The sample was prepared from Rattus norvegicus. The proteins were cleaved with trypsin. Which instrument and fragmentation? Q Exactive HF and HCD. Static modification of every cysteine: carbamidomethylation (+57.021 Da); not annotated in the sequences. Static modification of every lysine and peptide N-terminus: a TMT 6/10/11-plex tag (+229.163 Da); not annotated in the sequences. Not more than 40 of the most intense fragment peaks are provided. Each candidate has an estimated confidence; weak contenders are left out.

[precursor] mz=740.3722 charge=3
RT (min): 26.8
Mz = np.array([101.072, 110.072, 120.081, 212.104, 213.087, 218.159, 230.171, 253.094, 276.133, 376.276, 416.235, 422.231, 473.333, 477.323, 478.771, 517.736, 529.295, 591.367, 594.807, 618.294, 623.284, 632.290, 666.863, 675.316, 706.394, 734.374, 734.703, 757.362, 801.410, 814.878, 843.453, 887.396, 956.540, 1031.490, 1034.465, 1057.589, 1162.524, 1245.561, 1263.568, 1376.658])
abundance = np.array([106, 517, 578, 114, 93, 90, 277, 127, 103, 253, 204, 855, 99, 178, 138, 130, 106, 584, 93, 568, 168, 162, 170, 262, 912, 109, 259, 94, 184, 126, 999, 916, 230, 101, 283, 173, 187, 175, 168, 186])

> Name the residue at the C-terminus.
Lysine, K.

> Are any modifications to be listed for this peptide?
Negative.

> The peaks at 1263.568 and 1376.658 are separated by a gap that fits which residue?
Gap: 113.090 | Match: leucine or isoleucine (L/I) | Residue mass: 113.084

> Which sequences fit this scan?
ADSDGPDFQTIHDNTK - firm

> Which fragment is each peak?
  101.072 Imm-Q
  110.072 Imm-H
  120.081 Imm-F
  213.087 int(PD)
  230.171 whole tag
  253.094 int(HD)
  276.133 int(FQ)
  376.276 y1
  416.235 b2
  422.231 y5^2
  477.323 y2
  478.771 y6^2
  529.295 y7^2
  591.367 y3
  618.294 b4
  666.863 y9^2
  675.316 b5
  706.394 y4
  734.374 p-18^3
  734.703 p-17^3
  757.362 b12^2
  801.410 y12^2
  814.878 b13^2
  843.453 y5
  887.396 b7
  956.540 y6
  1034.465 b8
  1057.589 y7
  1162.524 b9
  1245.561 b10-18
  1263.568 b10
  1376.658 b11

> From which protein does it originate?
Vacuolar protein sorting 13 homolog C (Vps13c, A0A8I5ZMR7), residues 1488 to 1503.

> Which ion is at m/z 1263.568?
The peak at m/z 1263.568 is b10: the first 10 residues (ADSDGPDFQT), charge 1+.